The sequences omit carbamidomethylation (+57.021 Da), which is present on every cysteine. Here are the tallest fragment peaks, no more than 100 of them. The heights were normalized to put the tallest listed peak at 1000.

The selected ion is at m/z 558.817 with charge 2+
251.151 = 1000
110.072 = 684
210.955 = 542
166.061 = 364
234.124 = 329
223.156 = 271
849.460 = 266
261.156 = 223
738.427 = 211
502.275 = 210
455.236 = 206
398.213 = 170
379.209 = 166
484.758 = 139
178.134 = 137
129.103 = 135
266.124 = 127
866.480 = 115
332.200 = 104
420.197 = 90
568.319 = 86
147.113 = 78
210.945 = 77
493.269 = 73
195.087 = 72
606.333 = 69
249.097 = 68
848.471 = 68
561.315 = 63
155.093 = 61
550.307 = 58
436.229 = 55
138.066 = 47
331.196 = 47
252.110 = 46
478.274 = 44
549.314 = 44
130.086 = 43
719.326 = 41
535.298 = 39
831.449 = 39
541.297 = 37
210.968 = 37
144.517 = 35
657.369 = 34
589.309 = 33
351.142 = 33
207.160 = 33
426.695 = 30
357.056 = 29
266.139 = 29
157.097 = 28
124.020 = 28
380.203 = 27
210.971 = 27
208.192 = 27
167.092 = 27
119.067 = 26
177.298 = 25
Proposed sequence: LHQGLIGHGGK (0.99)
Calculated monoisotopic mass: 1115.6200 Da
Explained intensity: 60%
Bond coverage: 9 of 10
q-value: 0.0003
Precursor neutral mass: 1115.619 Da
Residues the ladder does not order: none
Annotation: b2 at 251.151, imm. H at 110.072, a2 at 223.156, y9-17 at 849.460, y3 at 261.156, y8 at 738.427, y10^2+ at 502.275, y5 at 455.236, y4 at 398.213, b3 at 379.209, y1-18 at 129.103, internal HQ at 266.124, y9 at 866.480, y6 at 568.319, y1 at 147.113, internal GH at 195.087, precursor-17^2+ at 550.307, b4 at 436.229, internal GHG at 252.110, b5 at 549.314, y1-17 at 130.086, y4-18 at 380.203, internal GH-28 at 167.092

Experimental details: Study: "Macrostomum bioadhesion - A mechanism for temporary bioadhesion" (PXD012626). Derived from Macrostomum lignano. Conditions of this sample: strain: DV1. Digestion: trypsin. Note that the data were acquired on Q Exactive with HCD fragmentation.